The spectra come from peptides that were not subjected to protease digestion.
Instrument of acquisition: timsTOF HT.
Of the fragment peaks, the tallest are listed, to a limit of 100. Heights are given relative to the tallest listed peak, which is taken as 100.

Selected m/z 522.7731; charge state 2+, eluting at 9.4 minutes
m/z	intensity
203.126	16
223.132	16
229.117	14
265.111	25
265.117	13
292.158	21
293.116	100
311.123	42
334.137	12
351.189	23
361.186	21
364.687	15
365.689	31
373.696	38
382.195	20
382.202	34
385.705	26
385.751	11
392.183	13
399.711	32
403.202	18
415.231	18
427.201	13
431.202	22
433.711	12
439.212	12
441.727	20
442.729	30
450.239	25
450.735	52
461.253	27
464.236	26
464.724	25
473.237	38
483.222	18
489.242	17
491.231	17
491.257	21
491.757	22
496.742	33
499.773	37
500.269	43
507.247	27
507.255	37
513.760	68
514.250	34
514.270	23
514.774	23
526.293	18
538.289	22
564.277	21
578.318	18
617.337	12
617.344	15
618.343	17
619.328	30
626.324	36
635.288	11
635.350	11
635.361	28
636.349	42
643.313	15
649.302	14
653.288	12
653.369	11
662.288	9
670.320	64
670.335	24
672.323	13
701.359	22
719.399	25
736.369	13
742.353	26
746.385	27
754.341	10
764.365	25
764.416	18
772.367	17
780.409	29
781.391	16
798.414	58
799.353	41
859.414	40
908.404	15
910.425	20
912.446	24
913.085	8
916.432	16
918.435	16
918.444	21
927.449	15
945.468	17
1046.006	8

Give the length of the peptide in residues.
The peptide has 9 residues.

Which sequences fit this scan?
KGASYKYEV
Confidence: 99%

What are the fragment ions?
229.12 is y_2-18, 392.18 is y_3-18, 399.71 is b_7^2+, 464.24 is b_8^2+, 489.24 is b_5-18, 507.26 is b_5, 513.76 is parent-18^2+, 514.25 is parent-17^2+, 538.29 is y_4, 617.34 is b_6-18, 635.35 is b_6, 701.36 is y_5, 780.41 is b_7-18, 781.39 is b_7-17, 798.41 is b_7, 859.41 is y_7, 910.43 is b_8-17, 916.43 is y_8, 927.45 is b_8

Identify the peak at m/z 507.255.
The peak at m/z 507.255 is assigned to b_5, which represents the first 5 residues (KGASY), charge 1+.

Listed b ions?
b5, b6, b7 and b8.

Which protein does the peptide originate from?
BRISC and BRCA1-A complex member 1 (Babam1, Q3UI43), residues 278 to 286.

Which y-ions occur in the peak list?
y4, y5, y7 and y8.